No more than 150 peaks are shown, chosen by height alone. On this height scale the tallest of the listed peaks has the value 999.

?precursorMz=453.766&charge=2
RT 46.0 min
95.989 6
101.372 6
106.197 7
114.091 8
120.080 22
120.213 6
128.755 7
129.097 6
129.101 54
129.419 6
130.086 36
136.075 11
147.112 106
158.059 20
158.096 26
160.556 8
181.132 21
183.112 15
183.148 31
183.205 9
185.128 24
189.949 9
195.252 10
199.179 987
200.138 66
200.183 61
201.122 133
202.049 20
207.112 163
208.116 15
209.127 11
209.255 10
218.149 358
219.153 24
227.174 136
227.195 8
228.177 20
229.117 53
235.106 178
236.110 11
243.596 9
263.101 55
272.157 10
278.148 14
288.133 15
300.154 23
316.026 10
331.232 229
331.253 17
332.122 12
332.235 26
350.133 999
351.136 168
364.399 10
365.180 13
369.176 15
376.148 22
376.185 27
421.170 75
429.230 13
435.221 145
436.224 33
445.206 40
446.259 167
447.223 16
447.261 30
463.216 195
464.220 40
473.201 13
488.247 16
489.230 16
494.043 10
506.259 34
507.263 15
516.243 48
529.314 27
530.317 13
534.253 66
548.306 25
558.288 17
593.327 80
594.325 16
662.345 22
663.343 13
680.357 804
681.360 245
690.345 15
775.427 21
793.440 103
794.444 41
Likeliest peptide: LISFDIAK
Conf.: high
Modifications: none; Explained intensity: 85%; Cleavages seen: 7 of 7; Measured neutral mass: 905.517 Da; Order not fixed by the main ion series: none
Annotated peaks: 350.13 -> internal-SFD | 199.18 -> a(2) | 680.36 -> y(6) | 218.15 -> y(2) | 681.36 -> y(6)+i | 331.23 -> y(3) | 463.22 -> internal-ISFD | 235.11 -> internal-SF | 351.14 -> internal-SFD+i | 446.26 -> y(4) | 207.11 -> internal-SF-CO | 227.17 -> b(2) | 201.12 -> y(2)-NH3 | 147.11 -> y(1) | 793.44 -> y(7) | 593.33 -> y(5) | 200.14 -> y(2)-H2O | 200.18 -> a(2)+i | 263.10 -> internal-FD | 129.10 -> y(1)-H2O | 229.12 -> internal-DI | 794.44 -> y(7)+i | 464.22 -> internal-ISFD+i | 130.09 -> y(1)-NH3 | 447.26 -> y(4)+i | 376.19 -> internal-FDI | 332.24 -> y(3)+i | 219.15 -> y(2)+i | 185.13 -> internal-IA | 300.15 -> internal-DIA | 120.08 -> imm(F) | 662.35 -> y(6)-H2O | 775.43 -> y(7)-H2O | 228.18 -> b(2)+i | 558.29 -> b(5)-H2O | 447.22 -> internal-FDIA | 594.33 -> y(5)+i | 208.12 -> internal-SF-CO+i | 429.23 -> y(4)-NH3 | 663.34 -> y(6)-H2O+i | 332.12 -> internal-SFD-H2O | 236.11 -> internal-SF+i

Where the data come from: Protein cleavage by trypsin. Instrument = Orbitrap Fusion Lumos; fragmentation = HCD.